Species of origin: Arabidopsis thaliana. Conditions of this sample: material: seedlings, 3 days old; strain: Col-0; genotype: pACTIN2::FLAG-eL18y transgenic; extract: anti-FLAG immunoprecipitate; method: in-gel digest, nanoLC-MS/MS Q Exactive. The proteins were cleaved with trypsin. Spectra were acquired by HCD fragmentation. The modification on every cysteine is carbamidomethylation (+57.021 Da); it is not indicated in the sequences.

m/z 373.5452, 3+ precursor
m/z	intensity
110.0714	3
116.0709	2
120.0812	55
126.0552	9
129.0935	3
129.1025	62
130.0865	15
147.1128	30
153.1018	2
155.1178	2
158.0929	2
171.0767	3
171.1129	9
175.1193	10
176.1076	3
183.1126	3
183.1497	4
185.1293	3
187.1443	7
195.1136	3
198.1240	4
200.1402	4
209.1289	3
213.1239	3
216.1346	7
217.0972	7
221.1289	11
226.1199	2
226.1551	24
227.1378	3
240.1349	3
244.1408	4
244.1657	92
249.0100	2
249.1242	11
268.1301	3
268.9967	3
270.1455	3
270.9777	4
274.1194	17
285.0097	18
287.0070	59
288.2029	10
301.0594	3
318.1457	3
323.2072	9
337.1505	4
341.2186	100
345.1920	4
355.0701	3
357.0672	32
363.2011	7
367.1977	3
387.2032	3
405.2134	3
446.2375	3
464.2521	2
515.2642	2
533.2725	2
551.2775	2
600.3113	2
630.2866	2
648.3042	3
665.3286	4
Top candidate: SKFTSNLPPK
Chance of being right: 99%
Formula: C51H83N13O15
Precursor mass error: +0.5 ppm
Explained intensity: 64%
Bonds covered: 8 of 9
Residues the ladder does not order: S1-K2
Fragment assignments: 147.1128 is y1 +K, 244.1657 is y2 +P, 341.2186 is y3 +P, 171.1129 is y3++, 216.1346 is b2 +SK, 363.2011 is b3 +F, 464.2521 is b4 +T, 551.2775 is b5 +S, 665.3286 is b6 +N, 129.1025 is y1-H2O, 130.0865 is y1-NH3, 226.1551 is y2-H2O, 227.1378 is y2-NH3, 323.2072 is y3-H2O, 198.1240 is b2-H2O, 345.1920 is b3-H2O, 446.2375 is b4-H2O, 533.2725 is b5-H2O, 648.3042 is b6-NH3, 195.1136 is int(PP), 221.1289 is int(FT-CO), 249.1242 is int(FT), 120.0812 is Imm-F